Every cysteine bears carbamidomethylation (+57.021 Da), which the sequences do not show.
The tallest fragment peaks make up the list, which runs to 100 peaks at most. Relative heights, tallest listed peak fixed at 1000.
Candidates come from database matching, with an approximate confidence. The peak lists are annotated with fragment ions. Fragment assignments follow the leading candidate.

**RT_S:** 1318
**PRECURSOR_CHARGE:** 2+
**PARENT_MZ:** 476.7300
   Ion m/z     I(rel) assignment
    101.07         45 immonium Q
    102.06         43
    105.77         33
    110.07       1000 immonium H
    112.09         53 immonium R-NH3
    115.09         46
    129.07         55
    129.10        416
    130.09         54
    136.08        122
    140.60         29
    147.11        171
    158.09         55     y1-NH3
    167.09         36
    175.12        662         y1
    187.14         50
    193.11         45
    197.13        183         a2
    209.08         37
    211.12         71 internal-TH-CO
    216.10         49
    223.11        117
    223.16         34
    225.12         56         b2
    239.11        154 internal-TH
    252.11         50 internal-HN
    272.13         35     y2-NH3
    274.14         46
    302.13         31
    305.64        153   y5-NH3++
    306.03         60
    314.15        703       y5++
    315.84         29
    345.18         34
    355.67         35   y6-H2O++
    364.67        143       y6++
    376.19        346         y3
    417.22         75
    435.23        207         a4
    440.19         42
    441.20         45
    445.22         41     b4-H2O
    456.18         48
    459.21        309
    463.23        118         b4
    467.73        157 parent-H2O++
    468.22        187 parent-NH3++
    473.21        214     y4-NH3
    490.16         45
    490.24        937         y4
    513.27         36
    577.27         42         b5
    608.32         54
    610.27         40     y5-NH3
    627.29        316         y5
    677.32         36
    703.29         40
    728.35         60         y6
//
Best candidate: [Gln->pyro-Glu]-QLTHNSNR (highly likely)
PTMs: cyclisation to pyroglutamate on the N-terminus | Precursor error: -7.1 ppm | Matched intensity: 73% | Bonds covered: 5 of 7 | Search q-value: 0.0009 | Source protein: Unconventional myosin-VIIb (MYO7B, Q6PIF6) | Species: Homo sapiens | Measured neutral mass: 951.445 Da

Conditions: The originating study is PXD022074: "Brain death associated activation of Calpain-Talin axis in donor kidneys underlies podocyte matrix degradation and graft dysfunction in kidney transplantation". Source species: Homo sapiens. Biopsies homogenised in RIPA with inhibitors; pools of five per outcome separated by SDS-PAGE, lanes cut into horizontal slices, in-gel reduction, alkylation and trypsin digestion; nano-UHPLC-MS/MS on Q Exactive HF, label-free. The sample: run type: fraction series; material: kidney cortex biopsy, pooled; fraction: gel slice 05. enzyme=trypsin. The peptides were measured on Q Exactive HF.